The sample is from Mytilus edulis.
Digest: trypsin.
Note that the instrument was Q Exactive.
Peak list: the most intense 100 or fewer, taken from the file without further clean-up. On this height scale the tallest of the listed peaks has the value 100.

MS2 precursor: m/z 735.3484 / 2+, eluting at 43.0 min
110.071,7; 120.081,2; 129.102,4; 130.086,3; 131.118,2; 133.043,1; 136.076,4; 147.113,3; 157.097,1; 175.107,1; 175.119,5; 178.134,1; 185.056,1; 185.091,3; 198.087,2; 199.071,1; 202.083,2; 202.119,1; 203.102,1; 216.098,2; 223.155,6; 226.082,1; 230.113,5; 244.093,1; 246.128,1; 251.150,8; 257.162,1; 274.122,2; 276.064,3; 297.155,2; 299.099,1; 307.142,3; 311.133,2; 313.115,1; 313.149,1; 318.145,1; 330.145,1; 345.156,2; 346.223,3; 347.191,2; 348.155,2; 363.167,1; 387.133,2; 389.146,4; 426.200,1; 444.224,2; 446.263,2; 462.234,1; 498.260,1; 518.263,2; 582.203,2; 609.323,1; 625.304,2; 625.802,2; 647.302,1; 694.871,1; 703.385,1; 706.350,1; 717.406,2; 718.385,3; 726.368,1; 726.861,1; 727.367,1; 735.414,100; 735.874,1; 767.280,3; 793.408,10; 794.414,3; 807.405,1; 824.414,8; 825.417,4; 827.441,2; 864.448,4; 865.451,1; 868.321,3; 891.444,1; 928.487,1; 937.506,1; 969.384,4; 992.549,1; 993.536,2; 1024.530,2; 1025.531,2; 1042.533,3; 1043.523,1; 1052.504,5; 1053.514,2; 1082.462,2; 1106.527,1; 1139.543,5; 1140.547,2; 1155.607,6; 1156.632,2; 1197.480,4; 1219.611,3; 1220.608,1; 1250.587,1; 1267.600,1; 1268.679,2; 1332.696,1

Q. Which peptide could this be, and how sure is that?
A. TTQSGMAPSYVAEK
Probability correct: 99%

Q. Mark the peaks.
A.
m/z 147.113: y1
m/z 347.191: y3
m/z 446.263: y4
m/z 609.323: y5
m/z 793.408: y7
m/z 864.448: y8
m/z 1052.504: y10
m/z 1139.543: y11
m/z 1267.600: y12
m/z 203.102: b2
m/z 129.102: y1-H2O
m/z 130.086: y1-NH3
m/z 1250.587: y12-NH3
m/z 625.304: y12-H2O²⁺
m/z 185.091: b2-H2O
m/z 313.149: b3-H2O
m/z 175.107: a2
m/z 330.145: PSY-H2O internal
m/z 348.155: PSY internal
m/z 518.263: PSYVA internal
m/z 647.302: PSYVAE internal
m/z 136.076: Y immonium
m/z 625.802: y12-H2O²⁺ 13C
m/z 794.414: y7 13C
m/z 865.451: y8 13C
m/z 1053.514: y10 13C
m/z 1140.547: y11 13C